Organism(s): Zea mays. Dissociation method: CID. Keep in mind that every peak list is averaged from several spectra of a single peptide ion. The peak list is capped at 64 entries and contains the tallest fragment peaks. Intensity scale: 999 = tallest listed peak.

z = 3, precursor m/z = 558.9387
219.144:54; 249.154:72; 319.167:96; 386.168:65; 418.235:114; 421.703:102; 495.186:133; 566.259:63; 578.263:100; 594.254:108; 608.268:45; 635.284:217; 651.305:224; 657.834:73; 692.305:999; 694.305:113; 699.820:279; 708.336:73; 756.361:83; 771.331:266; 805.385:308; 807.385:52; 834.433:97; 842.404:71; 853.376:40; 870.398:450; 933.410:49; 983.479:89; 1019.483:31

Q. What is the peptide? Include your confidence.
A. YIAGHNDVIGGC(+57.02)VSGR
Estimated confidence: 99%

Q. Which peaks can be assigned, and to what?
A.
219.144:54 [unknown]; 249.154:72 [a2]; 319.167:96 [y3]; 386.168:65 [b7^2]; 418.235:114 [y4]; 421.703:102 [unknown]; 495.186:133 [unknown]; 566.259:63 [unknown]; 578.263:100 [y5]; 594.254:108 [unknown]; 608.268:45 [unknown]; 635.284:217 [y6]; 651.305:224 [unknown]; 657.834:73 [unknown]; 692.305:999 [y7]; 694.305:113 [unknown]; 699.820:279 [y14^2]; 708.336:73 [unknown]; 756.361:83 [y15^2]; 771.331:266 [b7]; 805.385:308 [y8]; 807.385:52 [unknown]; 834.433:97 [unknown]; 842.404:71 [a8]; 853.376:40 [b8-NH3]; 870.398:450 [b8]; 933.410:49 [unknown]; 983.479:89 [b9]; 1019.483:31 [y10]

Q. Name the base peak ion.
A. m/z 692.305 corresponds to y7, i.e. the last 7 residues (GGCVSGR), charge 1+.

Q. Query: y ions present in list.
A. y3, y4, y5, y6, y7, y8, y10, y14 and y15.